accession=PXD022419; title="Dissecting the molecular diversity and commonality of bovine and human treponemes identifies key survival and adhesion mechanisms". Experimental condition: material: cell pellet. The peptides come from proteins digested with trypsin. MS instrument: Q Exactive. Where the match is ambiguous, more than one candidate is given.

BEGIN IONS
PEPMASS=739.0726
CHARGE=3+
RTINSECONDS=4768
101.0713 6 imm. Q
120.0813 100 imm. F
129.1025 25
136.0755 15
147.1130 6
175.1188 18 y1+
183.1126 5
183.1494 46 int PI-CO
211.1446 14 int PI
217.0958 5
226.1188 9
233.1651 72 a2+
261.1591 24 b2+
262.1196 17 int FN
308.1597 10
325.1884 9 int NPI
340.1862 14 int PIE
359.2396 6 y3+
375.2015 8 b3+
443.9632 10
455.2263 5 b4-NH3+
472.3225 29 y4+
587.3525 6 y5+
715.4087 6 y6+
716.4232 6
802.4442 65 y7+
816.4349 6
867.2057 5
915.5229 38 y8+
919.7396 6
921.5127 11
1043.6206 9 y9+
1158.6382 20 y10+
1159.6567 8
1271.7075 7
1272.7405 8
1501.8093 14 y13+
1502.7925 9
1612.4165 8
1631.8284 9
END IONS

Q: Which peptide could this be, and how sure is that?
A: LFNPIETEIDKLSQDIALR - 99%

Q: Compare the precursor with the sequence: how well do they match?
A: By calculation the m/z is 739.0705, which means an error of +2.9 ppm.

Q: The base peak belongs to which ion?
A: You are looking at imm. F at m/z 120.0813, which corresponds to the immonium ion of phenylalanine.

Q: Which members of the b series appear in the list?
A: b2 and b3.